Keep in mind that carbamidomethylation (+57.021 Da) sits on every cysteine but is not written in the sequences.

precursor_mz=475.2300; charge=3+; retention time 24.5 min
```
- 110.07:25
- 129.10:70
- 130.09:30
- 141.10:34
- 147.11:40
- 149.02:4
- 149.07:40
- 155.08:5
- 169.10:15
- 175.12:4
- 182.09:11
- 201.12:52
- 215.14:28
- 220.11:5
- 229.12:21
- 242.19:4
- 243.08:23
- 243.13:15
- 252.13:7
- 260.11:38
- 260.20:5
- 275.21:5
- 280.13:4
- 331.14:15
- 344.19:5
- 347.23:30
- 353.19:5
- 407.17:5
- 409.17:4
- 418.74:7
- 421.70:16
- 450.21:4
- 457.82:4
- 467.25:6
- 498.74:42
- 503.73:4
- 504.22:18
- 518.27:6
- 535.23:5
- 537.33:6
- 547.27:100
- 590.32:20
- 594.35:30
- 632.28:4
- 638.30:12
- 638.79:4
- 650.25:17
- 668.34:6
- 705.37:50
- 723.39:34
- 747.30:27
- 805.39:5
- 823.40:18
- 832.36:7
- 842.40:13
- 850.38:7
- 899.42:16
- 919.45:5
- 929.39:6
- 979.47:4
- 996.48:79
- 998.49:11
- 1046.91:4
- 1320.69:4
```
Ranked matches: {"MQAPPGHDQDSLK": "strong"}
Modifications: none
Precursor mass error: +8.4 ppm
Explained intensity: 65%
Bond coverage: 9 of 12
Taxon: Homo sapiens
Measured neutral mass: 1422.668 Da
Fragment ions:
Imm-H: 110.07
y1-H2O: 129.10
y1-NH3: 130.09
internal-AP-CO: 141.10
y1: 147.11
internal-PG: 155.08
internal-AP: 169.10
internal-SL: 201.12
y2-H2O: 242.19
b2-NH3: 243.08
internal-PPG: 252.13
b2: 260.11
y2: 260.20
b3: 331.14
y3: 347.23
internal-PGHD: 407.17
b8-NH3^2: 409.17
y7^2: 421.70
y8^2: 450.21
y9^2: 498.74
internal-PPGHD: 504.22
y10^2: 547.27
y5: 590.32
internal-PPGHDQ: 632.28
y12-NH3^2: 638.30
internal-PGHDQD: 650.25
y7: 842.40
y8: 899.42
y9: 996.48

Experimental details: The sample derives from Homo sapiens. These are HCD spectra.